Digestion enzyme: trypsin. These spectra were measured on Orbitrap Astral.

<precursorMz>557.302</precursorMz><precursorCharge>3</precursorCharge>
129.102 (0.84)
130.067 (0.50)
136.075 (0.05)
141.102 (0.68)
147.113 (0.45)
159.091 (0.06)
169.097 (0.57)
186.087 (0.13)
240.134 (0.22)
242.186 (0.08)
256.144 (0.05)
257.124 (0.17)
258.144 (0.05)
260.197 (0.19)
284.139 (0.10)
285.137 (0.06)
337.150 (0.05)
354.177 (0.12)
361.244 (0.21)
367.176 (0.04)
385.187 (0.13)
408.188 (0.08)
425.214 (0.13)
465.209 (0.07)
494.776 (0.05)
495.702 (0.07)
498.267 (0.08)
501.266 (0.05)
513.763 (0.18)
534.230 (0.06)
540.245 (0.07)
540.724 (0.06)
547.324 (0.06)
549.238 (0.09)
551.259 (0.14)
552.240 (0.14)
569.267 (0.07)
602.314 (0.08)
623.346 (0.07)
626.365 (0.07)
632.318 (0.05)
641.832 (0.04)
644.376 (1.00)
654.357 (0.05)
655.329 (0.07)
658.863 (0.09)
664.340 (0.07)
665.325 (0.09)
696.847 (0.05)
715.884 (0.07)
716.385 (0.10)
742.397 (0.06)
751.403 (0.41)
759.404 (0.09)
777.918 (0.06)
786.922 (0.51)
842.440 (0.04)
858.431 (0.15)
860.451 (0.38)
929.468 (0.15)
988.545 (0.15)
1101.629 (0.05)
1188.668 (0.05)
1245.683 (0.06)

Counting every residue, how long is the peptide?
Its length is 16 residues.

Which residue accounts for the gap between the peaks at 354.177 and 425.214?
Gap 71.037: alanine (A), residue mass 71.037.

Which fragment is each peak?
147.113: y1 +K; 260.197: y2 +L; 361.244: y3 +T; 547.324: y4 +W; 644.376: y5 +P; 759.404: y6 +D; 860.451: y7 +T; 988.545: y8 +K; 494.776: y8²⁺; 1101.629: y9 +L; 1188.668: y10 +S; 1245.683: y11 +G; 623.346: y11²⁺; 658.863: y12²⁺ +A; 715.884: y13²⁺ +N; 751.403: y14²⁺ +A; 786.922: y15²⁺ +A; 169.097: b2 +PA; 240.134: b3 +A; 354.177: b4 +N; 425.214: b5 +A; 569.267: b7 +GS; 513.763: b11²⁺; 655.329: b13²⁺ +PW; 129.102: y1-H2O; 242.186: y2-H2O; 626.365: y5-H2O; 842.440: y7-H2O; 742.397: y14-H2O²⁺; 777.918: y15-H2O²⁺; 337.150: b4-NH3; 408.188: b5-NH3; 465.209: b6-NH3; 551.259: b7-H2O; 552.240: b7-NH3; 664.340: b8-H2O; 665.325: b8-NH3; 696.847: b14-H2O²⁺; 141.102: a2; 186.087: AN internal; 256.144: PW-CO internal; 257.124: AAN internal; 258.144: GSL internal; 284.139: PW internal; 367.176: PWT-H2O internal; 385.187: PWT internal; 498.267: PWTL internal; 159.091: W immonium; 716.385: y13²⁺ isotope

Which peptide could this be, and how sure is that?
1) PAANAGSLKTDPWTLK	99%

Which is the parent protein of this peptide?
Protein-methionine-sulfoxide reductase catalytic subunit MsrP (msrP, Q8XB74), residues 100 to 115.

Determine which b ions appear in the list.
b2, b3, b4, b5, b7, b11 and b13.

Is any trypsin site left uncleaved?
Count: 1. Location: after K9.

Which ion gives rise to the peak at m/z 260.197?
m/z 260.197 is assigned as y2, that is, the last 2 residues (LK), charge 1+.